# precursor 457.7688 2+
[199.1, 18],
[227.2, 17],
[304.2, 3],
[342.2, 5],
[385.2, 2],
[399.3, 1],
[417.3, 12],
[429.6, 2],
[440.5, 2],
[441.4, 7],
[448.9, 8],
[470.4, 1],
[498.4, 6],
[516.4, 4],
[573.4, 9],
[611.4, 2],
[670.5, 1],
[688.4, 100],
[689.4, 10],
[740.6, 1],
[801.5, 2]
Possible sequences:
* LIDGVLER (99%)
Modifications: none
Elemental formula: C40H71N11O13
Calculated monoisotopic mass: 913.5233 Da
Mass error: -0.3 ppm
Matched intensity: 89%
Taxon: Clostridioides difficile
Neutral mass: 913.523 Da
Order not fixed by the main ion series: none
Ions assigned: 304.2 = y2, 417.3 = y3, 516.4 = y4, 573.4 = y5, 688.4 = y6, 801.5 = y7, 227.2 = b2, 342.2 = b3, 611.4 = b6, 740.6 = b7, 199.1 = a2, 448.9 = precursor-H2O++, 689.4 = y6 iso1

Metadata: Organism of origin: Clostridioides difficile 630. Cytosolic protein from sonicated cells, 14N sample mixed 1:1 with 15N heavy standard, SDS-PAGE with 10 gel slices, in-gel trypsin digestion, iRT peptides; nanoLC C18 80 min gradient, LTQ Orbitrap Velos Pro, top-20 DDA. The protease here was trypsin. Run on LTQ Orbitrap Velos, fragmented with CID. Fragment m/z values are accurate only to about 0.5.